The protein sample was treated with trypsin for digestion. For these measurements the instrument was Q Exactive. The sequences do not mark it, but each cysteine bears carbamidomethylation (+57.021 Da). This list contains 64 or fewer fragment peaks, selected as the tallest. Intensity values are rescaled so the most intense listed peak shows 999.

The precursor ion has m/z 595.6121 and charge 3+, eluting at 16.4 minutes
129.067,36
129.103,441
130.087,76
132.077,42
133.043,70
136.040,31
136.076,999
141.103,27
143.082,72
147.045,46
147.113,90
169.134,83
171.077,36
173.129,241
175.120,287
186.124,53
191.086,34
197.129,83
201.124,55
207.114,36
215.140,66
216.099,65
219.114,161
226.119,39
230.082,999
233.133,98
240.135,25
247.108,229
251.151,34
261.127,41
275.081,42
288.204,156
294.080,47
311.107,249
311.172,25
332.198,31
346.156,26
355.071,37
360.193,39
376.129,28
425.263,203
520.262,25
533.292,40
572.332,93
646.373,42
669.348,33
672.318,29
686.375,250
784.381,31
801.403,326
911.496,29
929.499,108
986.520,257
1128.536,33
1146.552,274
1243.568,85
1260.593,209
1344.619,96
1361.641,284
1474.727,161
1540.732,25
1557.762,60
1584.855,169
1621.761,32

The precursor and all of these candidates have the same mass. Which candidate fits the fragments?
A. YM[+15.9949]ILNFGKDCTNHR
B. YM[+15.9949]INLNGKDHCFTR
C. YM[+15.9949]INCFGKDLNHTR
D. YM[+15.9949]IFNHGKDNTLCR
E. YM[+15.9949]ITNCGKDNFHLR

E, namely YM[+15.9949]ITNCGKDNFHLR. Matches (b and y ions) = 5 for A, 5 for B, 6 for C, 5 for D and 14 for E.

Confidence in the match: confident
Assignments: y1 +R at 175.120; y2 +L at 288.204; y3 +H at 425.263; y4 +F at 572.332; y5 +N at 686.375; y6 +D at 801.403; y7 +K at 929.499; y8 +G at 986.520; y9 +C at 1146.552; y10 +N at 1260.593; y11 +T at 1361.641; y12 +I at 1474.727; y13 +M[+15.9949] at 1621.761; b2 +YM[+15.9949] at 311.107; y5-NH3 at 669.348; y6-NH3 at 784.381; y9-H2O at 1128.536; y10-NH3 at 1243.568; y11-NH3 at 1344.619; y11-H2O^2 at 672.318; y13-CH4SO at 1557.762; b2-CH4SO at 247.108; b3-CH4SO at 360.193; GK internal at 186.124; IT-H2O internal at 197.129; IT internal at 215.140; TN internal at 216.099; M[+15.9949]I-CO internal at 233.133; HL internal at 251.151; M[+15.9949]I internal at 261.127; NC internal at 275.081; CGK internal at 346.156; TNC internal at 376.129; immonium C(cam) at 133.043; immonium Y at 136.076